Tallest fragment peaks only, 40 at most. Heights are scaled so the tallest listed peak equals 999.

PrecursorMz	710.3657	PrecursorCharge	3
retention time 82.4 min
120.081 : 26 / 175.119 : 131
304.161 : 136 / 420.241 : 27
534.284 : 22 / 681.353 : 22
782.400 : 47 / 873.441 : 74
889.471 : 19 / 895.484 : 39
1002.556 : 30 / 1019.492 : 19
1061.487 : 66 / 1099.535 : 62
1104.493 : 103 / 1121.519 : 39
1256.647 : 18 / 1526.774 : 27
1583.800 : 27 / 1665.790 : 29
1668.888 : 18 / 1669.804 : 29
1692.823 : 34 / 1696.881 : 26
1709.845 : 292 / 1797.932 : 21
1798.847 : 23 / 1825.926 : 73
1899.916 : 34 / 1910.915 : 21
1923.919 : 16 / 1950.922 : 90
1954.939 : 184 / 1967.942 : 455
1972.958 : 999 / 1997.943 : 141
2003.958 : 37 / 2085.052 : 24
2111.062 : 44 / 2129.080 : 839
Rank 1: [TMTpro]-DNFTLIPEGVNGIEER with a sodium ion in place of a proton (+21.982 Da) (unlocalised) (0.90)
Fragment annotation:
ion	m/z
Imm-F	120.081
y1	175.119
y2	304.161
b1	420.241
b2	534.284
b3	681.353
b4	782.400
y8	873.441
b5	895.484
y10-NH3	1104.493
y10	1121.519
b8	1256.647
b11	1526.774
b12	1583.800
a13	1668.888
y15-NH3	1692.823
b13	1696.881
y15	1709.845
a14	1797.932
b14	1825.926
precursor	2129.080

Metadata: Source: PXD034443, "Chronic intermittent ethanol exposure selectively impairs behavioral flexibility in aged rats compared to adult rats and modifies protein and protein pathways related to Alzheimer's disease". The sample was prepared from Rattus norvegicus. Peptides were produced with trypsin as the protease. Mass spectrometer used: Q Exactive HF.